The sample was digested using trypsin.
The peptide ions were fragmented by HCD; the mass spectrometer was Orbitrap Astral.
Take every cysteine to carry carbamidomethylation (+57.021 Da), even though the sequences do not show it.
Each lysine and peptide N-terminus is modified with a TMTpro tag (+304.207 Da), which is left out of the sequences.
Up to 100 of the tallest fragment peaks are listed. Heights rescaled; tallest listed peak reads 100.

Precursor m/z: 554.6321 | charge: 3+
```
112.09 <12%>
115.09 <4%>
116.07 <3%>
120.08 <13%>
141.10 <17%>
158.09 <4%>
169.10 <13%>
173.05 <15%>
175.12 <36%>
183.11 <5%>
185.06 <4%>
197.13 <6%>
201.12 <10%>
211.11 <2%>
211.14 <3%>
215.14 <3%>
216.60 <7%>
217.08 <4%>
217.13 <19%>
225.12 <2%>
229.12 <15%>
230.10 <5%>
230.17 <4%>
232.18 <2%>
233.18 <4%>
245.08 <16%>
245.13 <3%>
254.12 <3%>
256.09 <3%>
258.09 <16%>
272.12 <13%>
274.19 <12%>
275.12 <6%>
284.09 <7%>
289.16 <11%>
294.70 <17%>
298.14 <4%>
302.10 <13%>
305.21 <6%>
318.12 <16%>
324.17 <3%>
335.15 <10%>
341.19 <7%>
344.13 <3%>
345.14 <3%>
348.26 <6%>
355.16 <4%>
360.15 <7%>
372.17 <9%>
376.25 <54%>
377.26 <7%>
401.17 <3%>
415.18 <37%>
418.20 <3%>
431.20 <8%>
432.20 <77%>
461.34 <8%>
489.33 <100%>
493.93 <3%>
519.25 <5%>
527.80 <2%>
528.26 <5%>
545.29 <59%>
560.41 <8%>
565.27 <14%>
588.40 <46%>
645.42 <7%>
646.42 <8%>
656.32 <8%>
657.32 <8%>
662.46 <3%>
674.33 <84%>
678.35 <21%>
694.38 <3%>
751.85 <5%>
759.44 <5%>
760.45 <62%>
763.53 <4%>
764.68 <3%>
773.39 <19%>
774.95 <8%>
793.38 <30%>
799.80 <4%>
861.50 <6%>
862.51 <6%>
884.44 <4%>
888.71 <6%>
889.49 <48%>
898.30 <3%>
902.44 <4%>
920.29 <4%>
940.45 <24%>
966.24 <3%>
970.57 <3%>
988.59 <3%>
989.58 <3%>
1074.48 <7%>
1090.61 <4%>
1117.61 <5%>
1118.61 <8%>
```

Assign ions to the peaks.
imm. R-NH3 (112.09) | y1-NH3+ (158.09) | internal GD (173.05) | y1+ (175.12) | internal EV-CO (201.12) | internal EV-H2O (211.11) | internal LP (211.14) | y3++ (216.60) | internal DE-CO (217.08) | internal EV (229.12) | internal PC-CO (230.10) | internal DE (245.08) | internal PC (258.09) | internal VGD (272.12) | internal GDE-H2O (284.09) | internal GDE (302.10) | tag ion (305.21) | y2-NH3+ (318.12) | y2+ (335.15) | a1+ (348.26) | b1+ (376.25) | y3-NH3+ (415.18) | y3+ (432.20) | a2+ (461.34) | b2+ (489.33) | y4-NH3+ (528.26) | y4+ (545.29) | a3+ (560.41) | b3+ (588.40) | b4+ (645.42) | y5-H2O+ (656.32) | y5+ (674.33) | b5+ (760.45) | y6+ (773.39) | a6+ (861.50) | a6+ M+1 (862.51) | b6+ (889.49) | y7+ (902.44) | y9+ (1074.48) | b8+ (1117.61)

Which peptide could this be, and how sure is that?
ALVGDEVELPCR
ID confidence: almost certain

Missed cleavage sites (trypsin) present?
There are none.

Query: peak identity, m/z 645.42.
Peak at m/z 645.42, assigned b4+: the first 4 residues (ALVG), charge 1+.